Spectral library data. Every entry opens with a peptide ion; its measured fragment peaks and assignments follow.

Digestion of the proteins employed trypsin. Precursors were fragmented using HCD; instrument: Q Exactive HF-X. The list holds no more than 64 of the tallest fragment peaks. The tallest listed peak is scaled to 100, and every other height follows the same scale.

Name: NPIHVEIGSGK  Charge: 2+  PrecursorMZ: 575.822
826.452 (100) = y8; 248.164 (52); 129.104 (51) = y1-H2O; 413.730 (47) = y8++; 567.311 (46) = prec-NH3++; 689.393 (46) = y7
325.191 (41) = b3; 518.800 (38) = y10++; 147.115 (34) = y1; 308.163 (31) = b3-NH3; 590.322 (31) = y6; 361.249 (29)
136.078 (28); 348.194 (25) = y4; 110.073 (23) = imm H; 187.147 (23); 307.180 (22) = b3-H2O; 215.105 (22)
328.191 (22); 558.306 (20); 461.275 (19) = y5; 212.106 (19) = b2; 204.137 (18) = y2; 939.542 (18) = y9
249.094 (17); 566.819 (16) = prec-H2O++; 215.142 (16); 429.241 (16); 690.384 (16); 470.272 (15) = y9++
130.089 (15) = y1-NH3; 184.110 (14) = a2; 175.121 (13); 462.251 (13) = b4; 557.340 (12); 902.486 (12)
687.355 (12); 789.400 (11); 230.153 (10); 251.153 (9) = internal IH; 558.795 (9); 390.213 (9)
237.138 (9) = internal HV; 226.122 (9); 676.321 (9); 479.270 (9) = internal IHVE; 195.079 (9) = b2-NH3; 229.120 (9) = internal VE
187.110 (9) = y2-NH3; 291.138 (9); 344.181 (9); 460.318 (9); 537.791 (9); 989.519 (9)
559.247 (8); 291.168 (8) = y3; 475.265 (8); 561.319 (8) = b5; 266.154 (8); 234.148 (8)
765.461 (8); 244.169 (7); 764.461 (7); 808.443 (7) = y8-H2O
Reliability: 0.99

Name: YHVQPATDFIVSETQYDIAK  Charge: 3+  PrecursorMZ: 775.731
120.082 (100) = imm F; 1059.502 (56) = b9; 1054.518 (54) = y9; 233.168 (54) = internal FI-CO; 235.111 (35); 912.432 (34) = b8
750.366 (31); 1153.588 (31) = y10; 136.077 (29) = imm Y; 207.115 (29); 838.440 (29) = y7; 1172.587 (28) = b10
528.266 (23) = b4; 568.132 (21); 217.085 (21) = internal TD; 1032.007 (20); 636.321 (19); 967.482 (18) = y8
129.104 (18) = y1-H2O; 261.163 (18) = internal FI; 218.153 (17) = y2; 147.115 (17) = y1; 878.426 (17); 530.254 (16) = b9++
974.497 (13); 609.336 (13) = y5; 861.409 (13); 537.255 (13); 101.073 (12) = imm Q; 686.371 (12)
301.130 (11) = b2; 549.289 (11); 953.476 (11); 228.137 (11) = internal VQ; 334.180 (10); 110.073 (10) = imm H
456.718 (10) = b8++; 737.389 (10) = y6; 446.267 (10) = y4; 814.424 (10); 586.795 (9) = b10++; 1031.505 (9) = a9
436.202 (9); 200.141 (9) = y2-H2O; 289.163 (9); 175.121 (9); 400.204 (9) = b3; 715.355 (8)
244.168 (8); 952.976 (8); 185.167 (8); 331.238 (8) = y3; 749.407 (8); 1057.535 (8)
1042.486 (8) = b9-NH3; 782.385 (7); 199.182 (7); 949.472 (7) = y8-H2O; 130.088 (7) = y1-NH3; 767.412 (7)
709.865 (7); 173.131 (7); 1036.508 (7) = y9-H2O; 235.147 (7)
Reliability: 0.99

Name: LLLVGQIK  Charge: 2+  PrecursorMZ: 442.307
199.183 (100) = a2; 657.438 (89) = y6; 227.178 (55) = b2; 544.352 (42) = y5; 129.104 (38) = y1-H2O; 445.282 (35) = y4
288.207 (20); 136.077 (18); 120.083 (16); 770.524 (15) = y7; 398.245 (13) = internal LVGQ; 240.137 (13)
249.163 (12); 185.167 (11) = internal LV-CO; 285.159 (10) = internal VGQ; 418.273 (10); 147.115 (9) = y1; 213.163 (9) = internal LV
260.200 (8) = y2; 110.073 (8); 175.121 (8); 186.090 (7) = internal GQ; 340.264 (7) = b3; 532.331 (7)
421.286 (6); 628.331 (6); 627.327 (6); 646.358 (6); 305.186 (5); 353.224 (5)
157.099 (5) = internal VG; 200.142 (5); 511.332 (5); 234.148 (5); 370.250 (5) = y3-H2O; 263.106 (5)
212.142 (5); 531.356 (5); 299.177 (5) = internal GQI; 644.444 (4); 211.183 (4); 266.668 (4)
130.088 (4) = y1-NH3; 101.073 (4) = imm Q; 329.154 (4); 170.063 (4); 329.226 (3) = y6++; 435.277 (3)
466.309 (3); 112.113 (3); 424.228 (3); 314.670 (3); 242.152 (3) = internal QI; 656.316 (3)
490.270 (3); 158.098 (3); 214.159 (3) = internal QI-CO; 287.212 (3); 277.158 (3); 340.129 (3)
197.131 (3); 159.094 (2); 483.336 (2); 201.089 (2)
Reliability: 0.99